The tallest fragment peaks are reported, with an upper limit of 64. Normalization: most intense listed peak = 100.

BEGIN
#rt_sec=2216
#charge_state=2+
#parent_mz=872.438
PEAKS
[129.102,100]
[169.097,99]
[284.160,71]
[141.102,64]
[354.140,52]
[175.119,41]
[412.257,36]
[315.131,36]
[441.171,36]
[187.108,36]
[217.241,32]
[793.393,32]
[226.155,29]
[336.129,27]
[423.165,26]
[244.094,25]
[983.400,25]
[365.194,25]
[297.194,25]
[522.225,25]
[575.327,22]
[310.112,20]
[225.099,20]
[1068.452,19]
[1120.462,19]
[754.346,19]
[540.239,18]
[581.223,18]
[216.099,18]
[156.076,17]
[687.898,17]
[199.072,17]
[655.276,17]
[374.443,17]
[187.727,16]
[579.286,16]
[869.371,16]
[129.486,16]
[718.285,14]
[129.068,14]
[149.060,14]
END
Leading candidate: DTHSVDVDNHIVKPAP
Match probability: 99%
Modifications: none
Backbone bonds with an ion: 11 of 15
Peptide ends: one end was not made by the enzyme
Interpreted peaks: {"y2-H2O": 169.097, "y2": 187.108, "b2-H2O": 199.072, "y3": 284.160, "internal KPA": 297.194, "b3-H2O": 336.129, "b3": 354.140, "internal NHI": 365.194, "y4": 412.257, "b4-H2O": 423.165, "b4": 441.171, "b5-H2O": 522.225, "b5": 540.239, "b6": 655.276, "b7": 754.346, "b8": 869.371, "b9": 983.400, "b10": 1120.462}

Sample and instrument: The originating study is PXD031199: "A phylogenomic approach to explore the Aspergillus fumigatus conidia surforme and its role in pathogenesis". Experimental condition: material: conidial surface peptides (trypsin shaving); medium: potato dextrose agar. Digestion of the proteins employed trypsin. The instrument in this experiment was Q Exactive HF.